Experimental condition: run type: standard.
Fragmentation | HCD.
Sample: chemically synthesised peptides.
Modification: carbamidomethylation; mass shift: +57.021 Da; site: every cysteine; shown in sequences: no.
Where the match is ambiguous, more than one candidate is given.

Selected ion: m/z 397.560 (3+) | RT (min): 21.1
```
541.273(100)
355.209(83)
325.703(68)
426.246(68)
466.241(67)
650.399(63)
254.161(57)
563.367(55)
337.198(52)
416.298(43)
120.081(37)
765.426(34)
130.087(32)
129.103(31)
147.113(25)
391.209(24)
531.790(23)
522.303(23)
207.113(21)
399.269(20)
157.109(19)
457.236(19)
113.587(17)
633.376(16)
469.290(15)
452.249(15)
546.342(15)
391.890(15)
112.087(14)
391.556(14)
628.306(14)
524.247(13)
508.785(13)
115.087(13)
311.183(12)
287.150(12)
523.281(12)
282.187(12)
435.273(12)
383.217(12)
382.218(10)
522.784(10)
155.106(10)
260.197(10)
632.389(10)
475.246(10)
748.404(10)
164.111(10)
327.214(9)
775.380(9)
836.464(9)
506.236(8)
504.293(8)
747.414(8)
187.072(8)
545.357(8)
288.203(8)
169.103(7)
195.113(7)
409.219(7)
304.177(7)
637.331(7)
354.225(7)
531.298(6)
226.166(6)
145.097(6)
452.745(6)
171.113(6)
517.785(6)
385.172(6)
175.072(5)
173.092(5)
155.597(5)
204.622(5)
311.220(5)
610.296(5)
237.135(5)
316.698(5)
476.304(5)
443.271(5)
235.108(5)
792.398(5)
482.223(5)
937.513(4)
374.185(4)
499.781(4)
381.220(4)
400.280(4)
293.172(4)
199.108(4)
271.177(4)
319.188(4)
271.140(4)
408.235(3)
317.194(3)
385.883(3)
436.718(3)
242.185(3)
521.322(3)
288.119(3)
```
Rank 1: RPTADSFRLK
How sure: 0.99
PTMs: none
Chemical formula: C52H87N17O15
Monoisotopic mass: 1189.6568 Da
Matched intensity: 80%
Cleavages seen: 9 of 9
Stretches of unproven order: none
Peak annotations: 541.273 is b5, 355.209 is b3, 325.703 is y5²⁺, 426.246 is b4, 466.241 is b8²⁺, 650.399 is y5, 254.161 is b2, 563.367 is y4, 337.198 is b3-H2O, 416.298 is y3, 120.081 is Imm-F, 765.426 is y6, 130.087 is y1-NH3, 129.103 is y1-H2O, 147.113 is y1, 391.209 is internal SFR, 207.113 is internal SF-CO, 399.269 is y3-NH3, 457.236 is b8-H2O²⁺, 633.376 is y5-NH3, 546.342 is y4-NH3, 391.890 is prec-H2O³⁺ 13C, 112.087 is Imm-R-NH3, 391.556 is prec-H2O³⁺, 628.306 is b6, 524.247 is b5-NH3, 508.785 is y9-H2O²⁺, 523.281 is b9²⁺ 13C, 282.187 is y4²⁺, 383.217 is y6²⁺, 522.784 is b9²⁺, 260.197 is y2, 632.389 is y5-H2O, 748.404 is y6-NH3, 327.214 is a3, 775.380 is b7, 836.464 is y7, 506.236 is internal DSFR, 504.293 is internal SFRL, 747.414 is y6-H2O, 187.072 is internal AD, 545.357 is y4-H2O, 169.103 is b3-H2O²⁺, 409.219 is b4-NH3, 304.177 is internal FR, 226.166 is a2, 145.097 is internal TA-CO, 171.113 is internal PT-CO, 517.785 is y9²⁺, 385.172 is internal PTAD, 173.092 is internal TA, 204.622 is b4-H2O²⁺, 610.296 is b6-H2O, 237.135 is b2-NH3, 316.698 is y5-H2O²⁺, 235.108 is internal SF, 937.513 is y8, 199.108 is internal PT, 271.140 is b5²⁺, 408.235 is b4-H2O, 317.194 is y5-NH3²⁺, 242.185 is y2-H2O, 288.119 is internal TAD